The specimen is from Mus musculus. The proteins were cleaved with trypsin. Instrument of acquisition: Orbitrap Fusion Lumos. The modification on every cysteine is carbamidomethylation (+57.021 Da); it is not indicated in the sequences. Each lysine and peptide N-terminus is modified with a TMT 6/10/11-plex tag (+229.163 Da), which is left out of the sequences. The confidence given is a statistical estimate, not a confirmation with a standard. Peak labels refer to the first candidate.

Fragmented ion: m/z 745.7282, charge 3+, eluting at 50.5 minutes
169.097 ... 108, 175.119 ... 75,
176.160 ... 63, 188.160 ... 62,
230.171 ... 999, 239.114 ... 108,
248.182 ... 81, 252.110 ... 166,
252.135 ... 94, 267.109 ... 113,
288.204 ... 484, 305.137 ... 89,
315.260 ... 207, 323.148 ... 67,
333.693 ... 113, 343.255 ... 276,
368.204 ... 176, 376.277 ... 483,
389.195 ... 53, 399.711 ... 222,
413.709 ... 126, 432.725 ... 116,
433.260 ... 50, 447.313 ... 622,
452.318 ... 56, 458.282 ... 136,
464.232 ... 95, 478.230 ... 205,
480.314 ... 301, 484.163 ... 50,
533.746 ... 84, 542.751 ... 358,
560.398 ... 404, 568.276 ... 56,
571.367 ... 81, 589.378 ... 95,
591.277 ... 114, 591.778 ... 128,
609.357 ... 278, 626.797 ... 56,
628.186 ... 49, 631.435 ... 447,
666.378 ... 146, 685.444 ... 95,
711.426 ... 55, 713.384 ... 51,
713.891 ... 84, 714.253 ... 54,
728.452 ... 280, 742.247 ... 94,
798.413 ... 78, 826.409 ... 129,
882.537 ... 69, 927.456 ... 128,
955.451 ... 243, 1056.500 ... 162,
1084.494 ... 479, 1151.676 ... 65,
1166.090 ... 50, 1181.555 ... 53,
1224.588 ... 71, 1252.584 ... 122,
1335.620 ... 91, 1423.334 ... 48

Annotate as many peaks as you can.
376.277 -> y1+, 447.313 -> y2+, 560.398 -> y3+, 631.435 -> y4+, 882.537 -> y6+, 1151.676 -> y9+, 343.255 -> b1+, 480.314 -> b2+, 609.357 -> b3+, 666.378 -> b4+, 333.693 -> b4++, 826.409 -> b5+, 413.709 -> b5++, 955.451 -> b6+, 478.230 -> b6++, 1084.494 -> b7+, 542.751 -> b7++, 1181.555 -> b8+, 591.277 -> b8++, 1252.584 -> b9+, 626.797 -> b9++, 728.452 -> y5-NH3+, 433.260 -> y6-NH3++, 533.746 -> b7-H2O++, 1335.620 -> b10-H2O+, 315.260 -> a1+, 452.318 -> a2+, 798.413 -> a5+, 927.456 -> a6+, 1056.500 -> a7+, 1224.588 -> a9+, 169.097 -> internal PA, 239.114 -> internal TH, 252.110 -> internal HN, 267.109 -> internal HE, 323.148 -> internal HNA, 484.163 -> internal HEGC, 230.171 -> intact tag, 591.778 -> b8++ M+1

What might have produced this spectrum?
IHEGCEEPATHNALAK (prob. 99%)